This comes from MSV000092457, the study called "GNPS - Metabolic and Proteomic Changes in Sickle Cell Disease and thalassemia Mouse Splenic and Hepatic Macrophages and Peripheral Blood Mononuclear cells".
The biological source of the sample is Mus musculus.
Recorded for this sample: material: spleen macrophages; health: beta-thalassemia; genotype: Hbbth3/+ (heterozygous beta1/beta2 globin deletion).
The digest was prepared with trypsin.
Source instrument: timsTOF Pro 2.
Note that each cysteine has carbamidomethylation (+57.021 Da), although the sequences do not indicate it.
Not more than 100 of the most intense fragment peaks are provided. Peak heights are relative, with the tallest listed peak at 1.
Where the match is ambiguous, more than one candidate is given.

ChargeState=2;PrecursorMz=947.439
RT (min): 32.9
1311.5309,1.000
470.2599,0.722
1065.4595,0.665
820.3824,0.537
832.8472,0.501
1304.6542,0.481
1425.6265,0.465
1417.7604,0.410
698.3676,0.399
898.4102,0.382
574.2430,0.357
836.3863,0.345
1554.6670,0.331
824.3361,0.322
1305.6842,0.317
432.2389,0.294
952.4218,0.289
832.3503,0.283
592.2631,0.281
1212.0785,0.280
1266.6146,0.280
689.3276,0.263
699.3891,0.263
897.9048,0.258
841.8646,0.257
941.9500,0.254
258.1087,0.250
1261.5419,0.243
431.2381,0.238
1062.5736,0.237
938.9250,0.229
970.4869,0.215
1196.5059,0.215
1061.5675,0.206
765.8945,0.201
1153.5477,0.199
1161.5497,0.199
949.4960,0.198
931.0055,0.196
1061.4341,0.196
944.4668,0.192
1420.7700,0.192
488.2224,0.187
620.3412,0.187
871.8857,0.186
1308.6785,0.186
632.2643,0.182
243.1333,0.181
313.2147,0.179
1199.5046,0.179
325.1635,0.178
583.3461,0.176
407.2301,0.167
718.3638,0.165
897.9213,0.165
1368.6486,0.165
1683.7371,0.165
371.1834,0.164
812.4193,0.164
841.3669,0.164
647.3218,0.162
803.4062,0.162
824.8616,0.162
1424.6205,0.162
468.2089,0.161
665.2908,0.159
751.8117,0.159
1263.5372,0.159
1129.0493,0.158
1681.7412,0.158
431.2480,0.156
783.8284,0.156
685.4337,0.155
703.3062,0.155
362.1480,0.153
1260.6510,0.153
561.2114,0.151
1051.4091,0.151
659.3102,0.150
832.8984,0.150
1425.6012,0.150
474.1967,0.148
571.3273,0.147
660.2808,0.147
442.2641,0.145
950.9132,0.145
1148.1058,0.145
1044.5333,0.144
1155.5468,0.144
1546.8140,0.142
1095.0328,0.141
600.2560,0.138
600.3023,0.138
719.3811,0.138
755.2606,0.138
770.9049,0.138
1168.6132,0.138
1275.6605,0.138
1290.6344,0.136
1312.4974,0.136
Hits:
  VLQELDMNDFEEHFK	confident
Formula: C84H124N20O28S
Calculated monoisotopic mass: 1892.8615 Da
Explained intensity: 29%
Protein's organism: Mus musculus
Measured neutral mass: 1892.863 Da
Stretches of unproven order: Q3-E4, N8-D9, H13-K15
Fragment matches: y3 431.2381, a4 442.2641, b4 470.2599, b5 583.3461, y5 689.3276, b6 698.3676, y13-H2O²⁺ 832.3503, y13-NH3²⁺ 832.8472, y6 836.3863, y13²⁺ 841.3669, y13²⁺ M+1 841.8646, y14²⁺ 897.9048, y14²⁺ M+1 898.4102, prec-NH3²⁺ 938.9250, y8 1065.4595, y9 1196.5059, y10 1311.5309, y11 1424.6205, y13 1681.7412